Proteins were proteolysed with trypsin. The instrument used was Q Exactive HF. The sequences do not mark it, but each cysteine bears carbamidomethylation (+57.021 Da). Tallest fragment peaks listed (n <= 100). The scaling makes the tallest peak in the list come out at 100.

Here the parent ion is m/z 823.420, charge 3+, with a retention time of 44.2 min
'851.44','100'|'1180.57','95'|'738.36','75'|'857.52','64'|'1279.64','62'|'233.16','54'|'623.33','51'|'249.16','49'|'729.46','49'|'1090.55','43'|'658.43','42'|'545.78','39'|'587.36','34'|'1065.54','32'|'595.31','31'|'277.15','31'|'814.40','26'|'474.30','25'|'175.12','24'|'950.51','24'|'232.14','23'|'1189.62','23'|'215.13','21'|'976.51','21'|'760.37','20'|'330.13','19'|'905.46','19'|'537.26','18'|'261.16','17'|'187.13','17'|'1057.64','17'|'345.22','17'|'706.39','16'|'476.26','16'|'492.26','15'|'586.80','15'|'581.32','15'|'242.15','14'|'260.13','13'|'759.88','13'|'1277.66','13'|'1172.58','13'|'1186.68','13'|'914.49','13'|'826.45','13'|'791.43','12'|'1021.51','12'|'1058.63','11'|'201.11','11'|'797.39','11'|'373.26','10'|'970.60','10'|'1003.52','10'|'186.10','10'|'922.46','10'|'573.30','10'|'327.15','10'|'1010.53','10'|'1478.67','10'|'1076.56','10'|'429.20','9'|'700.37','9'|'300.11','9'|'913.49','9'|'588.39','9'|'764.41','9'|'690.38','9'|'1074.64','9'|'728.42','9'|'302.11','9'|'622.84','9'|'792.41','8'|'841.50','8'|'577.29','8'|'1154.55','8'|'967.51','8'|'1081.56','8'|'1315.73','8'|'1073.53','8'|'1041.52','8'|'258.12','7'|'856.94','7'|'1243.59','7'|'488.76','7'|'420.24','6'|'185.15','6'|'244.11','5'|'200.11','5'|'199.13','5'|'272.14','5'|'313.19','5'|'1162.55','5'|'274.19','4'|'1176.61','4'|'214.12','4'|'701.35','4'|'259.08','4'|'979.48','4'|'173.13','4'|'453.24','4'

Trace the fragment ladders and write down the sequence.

Precursor record: m/z 823.420 | charge 3+ | neutral mass 2467.238 Da.

Start at 19.018 (water plus a proton) and follow the y series from the C-terminus:
y1 175.12: +156.10 = R
y2 232.14: +57.02 = G
y3 345.22: +113.08 = L/I
y4 476.26: +131.04 = M
y5 623.33: +147.07 = F
y6 738.36: +115.03 = D
y7 851.44: +113.08 = L/I
y8 950.51: +99.07 = V
y9 1065.54: +115.03 = D
y10 1180.57: +115.03 = D
y11 1279.64: +99.07 = V
From the final y ion to the whole peptide (MH+): 1188.61 = a gap that this step does not resolve

b ladder from the N-terminus, baseline proton = 1.007:
b2 277.15: +276.14 = a gap that fits L/I + Y (order open)
b 577.29: +300.14 = a gap that fits H + Y, or N + W (order open)
b 690.38: +113.09 = L/I
b 791.43: +101.05 = T
b 976.51: +185.08 = a gap that fits A + N, or G + Q (order open)
b 1090.55: +114.04 = N
b 1189.62: +99.07 = V

Putting the steps together: <276.14><300.14>LT<185.08>NVVDDVLDFMLGR. This is not a full sequence. L stands for leucine or isoleucine, which have the same mass.

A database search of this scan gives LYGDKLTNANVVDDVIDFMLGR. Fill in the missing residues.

- LY: calculated 276.147, observed 276.14
- GDK: calculated 300.143, observed 300.14
- NA: calculated 185.080, observed 185.08
Calculated mass 2467.242 Da; observed 2467.238 Da.

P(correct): 99%
Peak identities:
- y1, 175.12
- int(NV), 214.12
- y2, 232.14
- a2, 249.16
- b2, 277.15
- int(NVV), 313.19
- int(VDD), 330.13
- y3, 345.22
- int(VVDD), 429.20
- b8^2+, 453.24
- y4, 476.26
- b9^2+, 488.76
- b10-NH3^2+, 537.26
- b10^2+, 545.78
- b5, 577.29
- b11-NH3^2+, 586.80
- b11^2+, 595.31
- y5, 623.33
- b6, 690.38
- y6, 738.36
- b14^2+, 759.88
- b14^2+ isotope, 760.37
- b7, 791.43
- y7, 851.44
- b16-H2O^2+, 856.94
- y8, 950.51
- b9, 976.51
- y18^2+, 1010.53
- y9, 1065.54
- b10-NH3, 1073.53
- b10, 1090.55
- y10-H2O, 1162.55
- b11-NH3, 1172.58
- y10, 1180.57
- b11, 1189.62
- y11, 1279.64